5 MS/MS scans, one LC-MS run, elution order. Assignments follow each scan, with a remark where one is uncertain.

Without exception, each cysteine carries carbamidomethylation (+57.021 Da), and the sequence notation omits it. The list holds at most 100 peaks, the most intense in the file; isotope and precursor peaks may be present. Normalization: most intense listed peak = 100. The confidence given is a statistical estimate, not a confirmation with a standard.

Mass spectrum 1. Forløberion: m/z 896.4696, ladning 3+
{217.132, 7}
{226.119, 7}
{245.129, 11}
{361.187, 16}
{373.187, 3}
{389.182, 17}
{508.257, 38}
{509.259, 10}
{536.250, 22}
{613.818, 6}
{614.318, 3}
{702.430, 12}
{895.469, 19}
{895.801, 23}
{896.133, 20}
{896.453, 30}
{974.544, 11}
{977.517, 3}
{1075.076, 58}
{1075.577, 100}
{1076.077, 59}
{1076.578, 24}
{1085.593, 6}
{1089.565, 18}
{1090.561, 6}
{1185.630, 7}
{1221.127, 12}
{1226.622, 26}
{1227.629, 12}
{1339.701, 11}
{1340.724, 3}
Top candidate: FPAGYPVATVNEVIHDSGQPFAIVR at M+3 (prob. 85%); else FPAGYPVATVN[+0.9840]EVIHDSGQPFAIVR at M+2 (prob. 5%)
Either deamidation, or the instrument picked a heavier isotope.
Calculated monoisotopic mass: 2683.3758 Da
Explained intensity: 87%
Species: Pseudomonas putida
Order not shown by the fragments: F1-P2, A3-G4, P6-V13, S17-Q19, P20-R25
Identified fragments (best match):
m/z 702.430: y6
m/z 974.544: y9 +SGQ
m/z 1089.565: y10 +D
m/z 1226.622: y11 +H
m/z 613.818: y11++
m/z 1339.701: y12 +I
m/z 1075.076: y20++
m/z 245.129: b2 +FP
m/z 373.187: b4 +AG
m/z 536.250: b5 +Y
m/z 217.132: a2
m/z 508.257: a5
m/z 895.469: prec+++
m/z 226.119: QP internal
m/z 389.182: PAGY internal
m/z 509.259: a5 iso1
m/z 614.318: y11++ iso1
m/z 895.801: prec+++ iso1
m/z 896.133: prec+++ iso2
m/z 1075.577: y20++ iso1
m/z 1076.077: y20++ iso2
m/z 1076.578: y20++ iso3
m/z 1090.561: y10 iso1
m/z 1227.629: y11 iso1

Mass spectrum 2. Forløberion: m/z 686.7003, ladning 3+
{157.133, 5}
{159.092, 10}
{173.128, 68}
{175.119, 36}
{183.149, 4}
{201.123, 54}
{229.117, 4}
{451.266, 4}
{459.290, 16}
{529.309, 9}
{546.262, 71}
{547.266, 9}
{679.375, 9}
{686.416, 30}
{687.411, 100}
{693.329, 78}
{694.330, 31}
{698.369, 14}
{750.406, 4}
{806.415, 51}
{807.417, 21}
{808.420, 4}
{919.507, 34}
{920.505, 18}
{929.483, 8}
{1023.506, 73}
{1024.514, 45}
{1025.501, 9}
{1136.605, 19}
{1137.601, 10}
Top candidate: HSILIDASADILLFGNAER at M+3 (prob. 99%)
Calculated monoisotopic mass: 2054.0797 Da
Explained intensity: 76%
Species: Pseudomonas putida
Order not shown by the fragments: H1-L4, I5-D6, S8-D10, G15-E18
Identified fragments:
m/z 175.119: y1 +R
m/z 546.262: y5
m/z 693.329: y6 +F
m/z 806.415: y7 +L
m/z 919.507: y8 +L
m/z 451.266: b4
m/z 679.375: b6 +ID
m/z 750.406: b7 +A
m/z 1023.506: b10 +SAD
m/z 1136.605: b11 +I
m/z 173.128: SI-CO internal
m/z 201.123: SI internal
m/z 229.117: ID internal
m/z 547.266: y5 iso1
m/z 694.330: y6 iso1
m/z 807.417: y7 iso1
m/z 808.420: y7 iso2
m/z 920.505: y8 iso1
m/z 1024.514: b10 iso1
m/z 1137.601: b11 iso1

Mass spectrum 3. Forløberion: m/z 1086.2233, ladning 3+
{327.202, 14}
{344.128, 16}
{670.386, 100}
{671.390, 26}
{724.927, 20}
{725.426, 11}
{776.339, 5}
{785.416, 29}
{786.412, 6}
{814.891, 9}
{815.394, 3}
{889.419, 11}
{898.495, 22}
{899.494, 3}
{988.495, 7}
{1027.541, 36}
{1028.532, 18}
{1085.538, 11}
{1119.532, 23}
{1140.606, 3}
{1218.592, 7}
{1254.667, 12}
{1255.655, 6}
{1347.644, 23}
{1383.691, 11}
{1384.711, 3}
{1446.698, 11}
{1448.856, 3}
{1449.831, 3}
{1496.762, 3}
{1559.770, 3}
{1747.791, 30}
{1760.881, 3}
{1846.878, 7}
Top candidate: VSAPMDPSQRVDYLSILENLEIDPGQAVAK at M+1 (prob. 90%)
Calculated monoisotopic mass: 3254.6493 Da
Explained intensity: 55%
Species: Pseudomonas putida
Order not shown by the fragments: V1-L14, S15-L17, P24-K30
Identified fragments:
m/z 670.386: y7
m/z 785.416: y8 +D
m/z 898.495: y9 +I
m/z 1027.541: y10 +E
m/z 1140.606: y11 +L
m/z 1254.667: y12 +N
m/z 1383.691: y13 +E
m/z 1559.770: b14
m/z 814.891: b15-H2O++
m/z 344.128: PMD internal
m/z 671.390: y7 iso1
m/z 815.394: b15-H2O++ iso1
m/z 899.494: y9 iso1

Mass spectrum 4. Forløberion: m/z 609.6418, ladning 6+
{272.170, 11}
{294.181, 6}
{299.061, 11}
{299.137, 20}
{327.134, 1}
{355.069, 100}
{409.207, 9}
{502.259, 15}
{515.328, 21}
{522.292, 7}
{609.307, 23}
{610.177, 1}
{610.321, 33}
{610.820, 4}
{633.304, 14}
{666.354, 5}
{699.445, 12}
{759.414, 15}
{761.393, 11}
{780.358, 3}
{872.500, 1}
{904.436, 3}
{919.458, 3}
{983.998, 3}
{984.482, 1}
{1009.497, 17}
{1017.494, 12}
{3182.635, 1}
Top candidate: LTPDLTLQYYYSNLEDFYKQHFLGATHVFK at M+1 (prob. 55%)
Identified fragments:
m/z 294.181: y2 +FK
m/z 759.414: y7
m/z 872.500: y8 +L
m/z 983.998: y16++
m/z 409.207: b4-H2O
m/z 522.292: b5-H2O

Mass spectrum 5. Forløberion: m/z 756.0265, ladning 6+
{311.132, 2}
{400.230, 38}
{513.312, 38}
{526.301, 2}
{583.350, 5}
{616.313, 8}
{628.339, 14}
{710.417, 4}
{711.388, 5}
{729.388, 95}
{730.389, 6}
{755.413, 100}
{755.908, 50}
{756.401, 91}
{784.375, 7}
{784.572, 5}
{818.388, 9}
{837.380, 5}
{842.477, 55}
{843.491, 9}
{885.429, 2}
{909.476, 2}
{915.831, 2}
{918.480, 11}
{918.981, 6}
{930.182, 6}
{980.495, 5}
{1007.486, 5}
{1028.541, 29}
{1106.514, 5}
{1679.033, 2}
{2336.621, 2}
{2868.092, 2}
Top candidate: GRHFSAGADLAWMQQSAQLDFNTNLDDAHELGELMYALHR at M+2 (prob. 55%); else DAEQAVSLMMHHM[+15.9949]DHIDSKLNLDEDSASDDLHAVFSHLLK (prob. 5%)
More than one sequence is compatible with the scan.
Identified fragments (best match):
m/z 885.429: y15++
m/z 1106.514: y19++
m/z 784.375: b8

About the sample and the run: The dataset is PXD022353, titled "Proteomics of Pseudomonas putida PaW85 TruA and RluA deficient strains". The sample was taken from Pseudomonas putida KT2440. Sample conditions: strain: PaW85 (KT2440 isogenic); material: whole cells; genotype: rluA deletion; medium: M9 glucose + casamino acids; time: mid-log phase. Cleaved with trypsin. The instrument used was LTQ Orbitrap XL.